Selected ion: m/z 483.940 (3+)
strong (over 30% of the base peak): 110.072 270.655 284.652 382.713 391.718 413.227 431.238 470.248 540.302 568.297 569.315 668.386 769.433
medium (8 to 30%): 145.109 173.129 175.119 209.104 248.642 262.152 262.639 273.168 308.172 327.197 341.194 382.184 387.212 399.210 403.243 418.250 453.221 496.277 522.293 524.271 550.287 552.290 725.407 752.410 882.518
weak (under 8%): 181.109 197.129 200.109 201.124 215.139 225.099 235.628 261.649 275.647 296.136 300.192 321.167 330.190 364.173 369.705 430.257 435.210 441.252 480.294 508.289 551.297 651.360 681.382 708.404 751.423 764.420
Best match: [iTRAQ4plex]-QGTHITVVAHSR (0.90)
PTMs: an iTRAQ 4-plex tag on the N-terminus
Molecular formula: C59[13C]3H104N21[15N]O18
Theoretical neutral mass: 1448.7970 Da
Backbone bonds with an ion: 11 of 11
Neutral mass: 1448.798 Da
Assigned peaks:
* 110.07 = imm. H
* 145.11 = tag ion
* 173.13 = TV-CO internal
* 175.12 = y1
* 181.11 = AH-CO internal
* 197.13 = IT-H2O internal
* 200.11 = y3^2
* 201.12 = TV internal
* 209.10 = AH internal
* 215.14 = IT internal
* 225.10 = HS internal
* 235.63 = y4^2
* 262.15 = y2
* 273.17 = b1
* 275.65 = b4-H2O^2
* 284.65 = b4^2
* 296.14 = GTH internal
* 300.19 = TVV internal
* 308.17 = VAH internal
* 330.19 = b2
* 341.19 = b5^2
* 382.18 = y3-NH3
* 382.71 = b6-H2O^2
* 391.72 = b6^2
* 399.21 = y3
* 403.24 = a3
* 413.23 = b3-H2O
* 431.24 = b3
* 441.25 = b7^2
* 453.22 = y4-NH3
* 470.25 = y4
* 540.30 = a4
* 550.29 = b4-H2O
* 552.29 = y5-NH3
* 568.30 = b4
* 569.32 = y5
* 651.36 = y6-NH3
* 668.39 = y6
* 681.38 = b5
* 725.41 = precursor^2
* 751.42 = y7-H2O
* 752.41 = y7-NH3
* 764.42 = b6-H2O
* 769.43 = y7
* 882.52 = y8

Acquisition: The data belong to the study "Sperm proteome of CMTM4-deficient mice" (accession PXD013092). Origin (species): Mus musculus. Recorded for this sample: material: sperm; itraq mix: Cmtm4 knockout and wild type. Protein cleavage by trypsin. Mass spectrometer: Q Exactive.